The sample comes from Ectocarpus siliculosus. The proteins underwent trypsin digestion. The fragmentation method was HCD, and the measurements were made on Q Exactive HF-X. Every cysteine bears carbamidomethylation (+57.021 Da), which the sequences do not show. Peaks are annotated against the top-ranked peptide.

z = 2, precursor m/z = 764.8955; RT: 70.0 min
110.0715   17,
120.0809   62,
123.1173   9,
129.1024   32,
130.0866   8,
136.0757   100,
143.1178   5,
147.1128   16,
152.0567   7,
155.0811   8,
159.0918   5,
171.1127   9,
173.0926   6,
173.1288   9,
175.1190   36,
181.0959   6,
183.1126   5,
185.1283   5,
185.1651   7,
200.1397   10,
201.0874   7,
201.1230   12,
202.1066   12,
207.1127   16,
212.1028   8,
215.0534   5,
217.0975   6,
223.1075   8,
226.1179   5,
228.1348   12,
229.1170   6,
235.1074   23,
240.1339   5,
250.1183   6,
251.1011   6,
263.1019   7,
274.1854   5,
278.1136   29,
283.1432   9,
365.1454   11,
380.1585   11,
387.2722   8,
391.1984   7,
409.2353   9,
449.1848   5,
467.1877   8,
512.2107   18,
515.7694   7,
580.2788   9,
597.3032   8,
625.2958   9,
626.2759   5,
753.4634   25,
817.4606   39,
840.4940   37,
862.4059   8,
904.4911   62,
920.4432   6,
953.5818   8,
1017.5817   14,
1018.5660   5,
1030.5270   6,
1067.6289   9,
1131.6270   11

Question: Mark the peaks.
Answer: 175.1190 y1+ | 274.1854 y2+ | 387.2722 y3+ | 817.4606 y7+ | 409.2353 y7++ | 904.4911 y8+ | 1017.5817 y9+ | 1131.6270 y10+ | 235.1074 b2+ | 512.2107 b4+ | 625.2958 b5+ | 753.4634 y7-CH4SO+ | 840.4940 y8-CH4SO+ | 953.5818 y9-CH4SO+ | 217.0975 b2-H2O+ | 380.1585 b3-H2O+ | 207.1127 a2+ | 597.3032 a5+ | 173.1288 IS-CO internal | 183.1126 IS-H2O internal | 200.1397 NI-CO internal | 201.1230 IS internal | 223.1075 SY-CO internal | 228.1348 NI internal | 250.1183 YN-CO internal | 251.1011 SY internal | 278.1136 YN internal | 365.1454 SYN internal | 391.1984 YNI internal | 120.0809 Imm-F | 136.0757 Imm-Y

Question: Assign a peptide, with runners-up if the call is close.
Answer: FSYNISPM(ox)SVLVR
Match probability: 0.99
Competing matches: nothing close

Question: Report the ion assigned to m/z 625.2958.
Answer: m/z 625.2958 represents b5+, namely the first 5 residues (FSYNI), charge 1+.